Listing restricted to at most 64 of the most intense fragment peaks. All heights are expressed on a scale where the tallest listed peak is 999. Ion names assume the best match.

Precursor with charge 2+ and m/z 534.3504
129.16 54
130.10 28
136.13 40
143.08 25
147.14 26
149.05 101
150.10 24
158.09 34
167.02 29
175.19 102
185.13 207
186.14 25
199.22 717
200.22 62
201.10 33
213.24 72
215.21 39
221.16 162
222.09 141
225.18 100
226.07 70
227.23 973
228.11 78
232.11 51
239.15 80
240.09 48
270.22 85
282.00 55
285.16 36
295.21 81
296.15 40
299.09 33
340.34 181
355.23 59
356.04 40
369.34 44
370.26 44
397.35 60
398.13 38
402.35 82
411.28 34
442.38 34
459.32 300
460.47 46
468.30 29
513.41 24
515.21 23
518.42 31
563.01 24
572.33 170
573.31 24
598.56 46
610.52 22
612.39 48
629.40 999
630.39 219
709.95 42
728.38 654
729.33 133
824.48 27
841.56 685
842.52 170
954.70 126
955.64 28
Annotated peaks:
- y1-NH3, 158.09
- y1, 175.19
- a2, 199.22
- y2-NH3, 215.21
- b2, 227.23
- y2, 232.11
- b3, 340.34
- y4, 402.35
- y5-NH3, 442.38
- y5, 459.32
- y5 13C, 460.47
- y6, 572.33
- y6 13C, 573.31
- y7-NH3, 612.39
- y7, 629.40
- y7 13C, 630.39
- y8, 728.38
- y8 13C, 729.33
- y9-NH3, 824.48
- y9, 841.56
- y9 13C, 842.52
- y10, 954.70
- y10 13C, 955.64
Leading candidate: ILLVGLGGIGR 99%
Modified residues: none; Elemental formula: C49H90N14O12; Calculated mass: 1066.6863 Da; Mass error: -0.0 ppm; Intensity explained: 72%; Bond coverage: 9 of 10; Residues whose order the peaks leave open: G8-I9

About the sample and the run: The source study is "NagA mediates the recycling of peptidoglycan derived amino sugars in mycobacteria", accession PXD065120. Origin (species): Mycolicibacterium smegmatis. Experimental condition: material: whole cells; medium: Middlebrook 7H9; time: mid-exponential phase (OD600 0.8); genotype: wild type. The protein sample was treated with trypsin for digestion. Spectra were acquired on Orbitrap Fusion. The fragment scans are low resolution (about ±0.5 m/z).